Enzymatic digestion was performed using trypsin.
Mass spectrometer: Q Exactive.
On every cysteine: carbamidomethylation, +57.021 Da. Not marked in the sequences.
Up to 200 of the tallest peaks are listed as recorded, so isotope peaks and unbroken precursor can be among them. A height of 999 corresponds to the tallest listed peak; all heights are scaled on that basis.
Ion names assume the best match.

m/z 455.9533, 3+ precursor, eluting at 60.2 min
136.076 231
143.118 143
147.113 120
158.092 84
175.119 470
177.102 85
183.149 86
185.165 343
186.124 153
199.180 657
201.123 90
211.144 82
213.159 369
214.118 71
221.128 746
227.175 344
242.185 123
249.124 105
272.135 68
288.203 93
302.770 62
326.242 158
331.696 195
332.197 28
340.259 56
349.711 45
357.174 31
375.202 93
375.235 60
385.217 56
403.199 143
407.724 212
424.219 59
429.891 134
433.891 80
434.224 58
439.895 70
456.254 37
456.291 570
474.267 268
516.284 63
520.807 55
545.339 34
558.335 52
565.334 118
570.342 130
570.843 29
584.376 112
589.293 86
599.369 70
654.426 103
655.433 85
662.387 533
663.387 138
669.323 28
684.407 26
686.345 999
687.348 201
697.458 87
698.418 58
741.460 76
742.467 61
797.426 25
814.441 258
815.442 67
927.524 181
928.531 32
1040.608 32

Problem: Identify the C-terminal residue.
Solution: Arginine, written R.

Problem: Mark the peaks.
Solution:
158.09	y1-NH3
175.12	y1
185.17	int LV-CO
199.18	a2
213.16	int LV
227.18	b2
242.19	int IK
326.24	b3
385.22	y3-H2O
407.72	y7++
456.25	y4-H2O
474.27	y4
520.81	y9++
570.34	y10++
570.84	y10++ isotope
589.29	y5
669.32	y6-NH3
686.35	y6
687.35	y6 isotope
814.44	y7
815.44	y7 isotope
927.52	y8
928.53	y8 isotope
1040.61	y9

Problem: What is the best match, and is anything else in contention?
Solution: ILVLIKPDAVER (prob. 0.99)

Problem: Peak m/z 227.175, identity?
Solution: Peak m/z 227.175 -> b2: the first 2 residues (IL), charge 1+.

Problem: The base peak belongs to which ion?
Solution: The annotation at m/z 686.345 is y6, which stands for the last 6 residues (PDAVER), charge 1+.